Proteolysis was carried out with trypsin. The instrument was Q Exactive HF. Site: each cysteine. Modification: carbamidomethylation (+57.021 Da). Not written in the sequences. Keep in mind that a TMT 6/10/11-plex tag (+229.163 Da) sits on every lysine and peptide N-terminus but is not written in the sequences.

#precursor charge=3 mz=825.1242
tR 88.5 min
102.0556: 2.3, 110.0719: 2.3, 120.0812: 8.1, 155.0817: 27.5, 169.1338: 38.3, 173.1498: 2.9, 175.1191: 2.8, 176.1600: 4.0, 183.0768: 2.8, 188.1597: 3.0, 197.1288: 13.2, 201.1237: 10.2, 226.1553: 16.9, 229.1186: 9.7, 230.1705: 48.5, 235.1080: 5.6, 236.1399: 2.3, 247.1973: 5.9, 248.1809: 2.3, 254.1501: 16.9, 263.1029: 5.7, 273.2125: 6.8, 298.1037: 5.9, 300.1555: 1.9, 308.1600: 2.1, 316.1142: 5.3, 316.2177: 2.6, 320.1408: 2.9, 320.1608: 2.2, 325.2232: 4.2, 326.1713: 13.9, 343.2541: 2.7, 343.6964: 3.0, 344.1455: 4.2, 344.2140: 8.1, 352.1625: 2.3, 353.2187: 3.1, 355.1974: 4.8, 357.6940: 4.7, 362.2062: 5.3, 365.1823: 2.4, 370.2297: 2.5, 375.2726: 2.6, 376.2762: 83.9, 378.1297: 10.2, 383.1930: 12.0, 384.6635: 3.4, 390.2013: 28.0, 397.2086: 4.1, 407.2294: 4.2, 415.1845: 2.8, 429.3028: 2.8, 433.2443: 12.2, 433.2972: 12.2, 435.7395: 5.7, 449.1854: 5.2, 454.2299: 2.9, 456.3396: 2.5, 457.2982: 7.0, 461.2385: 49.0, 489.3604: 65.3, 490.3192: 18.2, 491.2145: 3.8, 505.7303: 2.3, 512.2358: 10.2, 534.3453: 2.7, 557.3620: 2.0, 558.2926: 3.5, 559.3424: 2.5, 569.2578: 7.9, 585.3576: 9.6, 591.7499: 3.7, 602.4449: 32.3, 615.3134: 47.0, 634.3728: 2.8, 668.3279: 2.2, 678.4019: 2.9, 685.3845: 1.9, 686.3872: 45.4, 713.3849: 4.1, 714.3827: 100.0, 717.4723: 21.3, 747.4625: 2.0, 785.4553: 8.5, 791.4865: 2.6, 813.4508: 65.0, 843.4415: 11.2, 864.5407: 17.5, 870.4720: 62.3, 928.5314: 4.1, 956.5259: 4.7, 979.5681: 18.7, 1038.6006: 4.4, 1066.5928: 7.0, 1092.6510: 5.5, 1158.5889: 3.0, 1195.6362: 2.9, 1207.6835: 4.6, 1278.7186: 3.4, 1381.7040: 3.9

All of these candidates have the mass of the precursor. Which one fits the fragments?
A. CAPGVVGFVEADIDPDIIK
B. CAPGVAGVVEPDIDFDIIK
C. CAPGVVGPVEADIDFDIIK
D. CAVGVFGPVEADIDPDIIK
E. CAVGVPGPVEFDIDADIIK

Option C.

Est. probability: 99%
Peak annotations: 102.06 Imm-E, 120.08 Imm-F, 155.08 PG internal, 169.13 PV-CO internal, 197.13 PV internal, 201.12 VE-CO internal, 229.12 VE internal, 230.17 cleaved tag, 235.11 DF-CO internal, 254.15 PGV internal, 263.10 DF internal, 298.10 EAD-H2O internal, 300.16 VEA internal, 308.16 PVE-H2O internal, 316.11 EAD internal, 326.17 PVE internal, 344.15 DID internal, 353.22 PGVV internal, 362.21 a1, 376.28 y1, 378.13 DFD internal, 383.19 GPVE internal, 390.20 b1, 397.21 PVEA internal, 415.18 VEAD internal, 433.24 a2, 461.24 b2, 489.36 y2, 491.21 DIDF internal, 512.24 PVEAD internal, 558.29 b3, 602.44 y3, 615.31 b4, 686.39 a5, 714.38 b5, 717.47 y4, 785.46 a6, 813.45 b6, 864.54 y5, 870.47 b7, 979.57 y6, 1038.60 a9, 1066.59 b9, 1092.65 y7, 1195.64 b10, 1207.68 y8, 1278.72 y9, 1381.70 b12